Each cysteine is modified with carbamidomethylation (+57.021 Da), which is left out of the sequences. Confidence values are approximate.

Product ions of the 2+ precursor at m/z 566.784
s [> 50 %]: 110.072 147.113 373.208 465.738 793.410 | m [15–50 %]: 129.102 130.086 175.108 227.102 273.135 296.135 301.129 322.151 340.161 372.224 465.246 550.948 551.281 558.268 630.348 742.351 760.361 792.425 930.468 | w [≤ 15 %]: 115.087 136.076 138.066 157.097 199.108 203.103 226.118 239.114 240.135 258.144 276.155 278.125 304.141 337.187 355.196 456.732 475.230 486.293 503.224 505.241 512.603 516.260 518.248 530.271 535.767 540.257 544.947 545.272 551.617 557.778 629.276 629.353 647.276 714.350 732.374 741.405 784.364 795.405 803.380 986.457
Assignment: KDGDSRTPEK
Estimated confidence: highly likely
Mods: none; Formula: C45H77N15O19; Intensity explained: 35%; Bonds covered: 4 of 9; From protein: Muscular LMNA-interacting protein (Mlip, Q5FW52); Protein positions: 545-554; Organism: Mus musculus; Measured neutral mass: 1131.553 Da
Assigned peaks: y3 (373.208) | y1 (147.113) | y1-NH3 (130.086) | y1-H2O (129.102) | y5 (630.348) | b2-NH3 (227.102) | parent-NH3 2+ (558.268) | b7-H2O (742.351) | b7 (760.361) | y2-H2O (258.144) | b2-H2O (226.118) | y3-H2O (355.196) | y2 (276.155) | b9 (986.457) | parent-H2O 2+ (557.778)
Apparently also in the isolation window: TTHYGSLPQK [z=2] - b2 (203.103) | b3 (340.161) | y3 (372.224) | b4 (503.224) | b6 (647.276) | y7 (792.425)

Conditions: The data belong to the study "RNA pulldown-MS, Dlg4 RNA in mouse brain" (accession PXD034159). The sample material stems from Mus musculus. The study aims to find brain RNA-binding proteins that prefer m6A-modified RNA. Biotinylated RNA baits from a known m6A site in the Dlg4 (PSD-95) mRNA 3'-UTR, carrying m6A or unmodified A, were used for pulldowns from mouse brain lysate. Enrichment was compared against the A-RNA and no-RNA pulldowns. Recorded for this sample: material: brain lysate; extract: RNA pulldown eluate (biotin elution). Proteolysis: trypsin. Recorded on Q Exactive HF.